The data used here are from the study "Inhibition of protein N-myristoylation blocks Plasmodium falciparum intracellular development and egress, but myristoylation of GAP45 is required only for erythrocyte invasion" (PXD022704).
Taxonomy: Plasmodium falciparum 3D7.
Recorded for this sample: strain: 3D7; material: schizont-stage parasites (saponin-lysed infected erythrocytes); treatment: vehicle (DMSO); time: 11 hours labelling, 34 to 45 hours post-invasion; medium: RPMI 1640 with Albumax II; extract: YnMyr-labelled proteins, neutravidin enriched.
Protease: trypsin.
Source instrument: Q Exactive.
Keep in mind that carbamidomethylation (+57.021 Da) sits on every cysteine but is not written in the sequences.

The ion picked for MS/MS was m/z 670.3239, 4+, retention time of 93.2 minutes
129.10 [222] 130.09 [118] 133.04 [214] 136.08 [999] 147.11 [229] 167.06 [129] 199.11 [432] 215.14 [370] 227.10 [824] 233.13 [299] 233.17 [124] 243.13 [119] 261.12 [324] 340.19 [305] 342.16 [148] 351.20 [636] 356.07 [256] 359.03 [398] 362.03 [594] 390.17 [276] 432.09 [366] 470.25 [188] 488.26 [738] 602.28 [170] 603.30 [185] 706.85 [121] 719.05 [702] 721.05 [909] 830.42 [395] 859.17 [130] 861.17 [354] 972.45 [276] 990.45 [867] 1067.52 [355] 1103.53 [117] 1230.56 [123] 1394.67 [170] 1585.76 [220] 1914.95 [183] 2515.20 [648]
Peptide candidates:
1) YPELFDLTNHMLTLCDNIHGFK (0.99)
Modifications: only the fixed ones
Formula: C121H180N30O35S2
Error: -0.1 ppm
Source protein: Merozoite surface protein 1 (MSP1, Q8I0U8)
Protein positions: 159-180
Organism: Plasmodium falciparum
Measured neutral mass: 2677.266 Da
Fragment ions:
ion	m/z
y1-H2O	129.10
y1-NH3	130.09
C(cam) immonium	133.04
Y immonium	136.08
y1	147.11
internal-PE-CO	199.11
internal-LT	215.14
internal-PE	227.10
a2	233.13
internal-EL	243.13
b2	261.12
internal-PEL	340.19
internal-HGF	342.16
y3	351.20
b3	390.17
y4-H2O	470.25
y4	488.26
internal-PELFD	602.28
y7	830.42
y8	990.45
y9	1103.53
y13	1585.76
y21	2515.20